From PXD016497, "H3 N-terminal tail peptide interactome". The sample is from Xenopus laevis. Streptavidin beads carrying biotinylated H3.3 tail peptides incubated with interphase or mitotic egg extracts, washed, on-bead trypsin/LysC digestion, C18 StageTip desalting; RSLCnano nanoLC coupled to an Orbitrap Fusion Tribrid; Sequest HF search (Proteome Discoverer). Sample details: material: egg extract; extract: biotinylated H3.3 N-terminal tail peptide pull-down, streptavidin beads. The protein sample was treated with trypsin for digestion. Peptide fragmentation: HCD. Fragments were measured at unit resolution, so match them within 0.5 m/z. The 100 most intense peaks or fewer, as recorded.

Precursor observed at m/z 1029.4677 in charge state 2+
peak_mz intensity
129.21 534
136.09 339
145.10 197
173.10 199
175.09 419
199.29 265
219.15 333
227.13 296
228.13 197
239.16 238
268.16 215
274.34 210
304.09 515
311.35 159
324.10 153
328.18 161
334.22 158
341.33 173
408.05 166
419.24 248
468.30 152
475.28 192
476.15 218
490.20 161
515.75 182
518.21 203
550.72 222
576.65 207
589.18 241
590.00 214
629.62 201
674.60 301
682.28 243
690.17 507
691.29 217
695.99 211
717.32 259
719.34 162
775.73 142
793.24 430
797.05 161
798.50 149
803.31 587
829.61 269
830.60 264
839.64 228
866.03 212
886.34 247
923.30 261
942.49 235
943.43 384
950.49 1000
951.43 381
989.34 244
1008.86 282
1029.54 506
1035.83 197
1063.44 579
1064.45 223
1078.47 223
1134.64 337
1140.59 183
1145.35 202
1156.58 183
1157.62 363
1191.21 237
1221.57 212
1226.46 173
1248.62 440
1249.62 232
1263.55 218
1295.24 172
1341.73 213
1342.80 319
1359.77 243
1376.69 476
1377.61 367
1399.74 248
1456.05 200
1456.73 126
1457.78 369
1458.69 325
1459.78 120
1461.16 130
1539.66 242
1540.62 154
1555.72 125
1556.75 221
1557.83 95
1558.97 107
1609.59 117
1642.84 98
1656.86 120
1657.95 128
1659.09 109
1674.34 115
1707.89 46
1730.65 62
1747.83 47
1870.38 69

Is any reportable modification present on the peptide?
None.

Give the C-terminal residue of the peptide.
R = arginine.

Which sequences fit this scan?
1. DMSGQYQNALFLGDVDER (prob. 99%)

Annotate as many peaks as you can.
Imm-Y at 136.09, y1 at 175.09, a2 at 219.15, y2 at 304.09, b3 at 334.22, y3 at 419.24, y4 at 518.21, b6 at 682.28, y6 at 690.17, y6 isotope at 691.29, b7-NH3 at 793.24, y7 at 803.31, y8 at 950.49, y8 isotope at 951.43, y9 at 1063.44, y9 isotope at 1064.45, y10 at 1134.64, y11 at 1248.62, y11 isotope at 1249.62, y12 at 1376.69, y12 isotope at 1377.61, y13 at 1539.66, y15-NH3 at 1707.89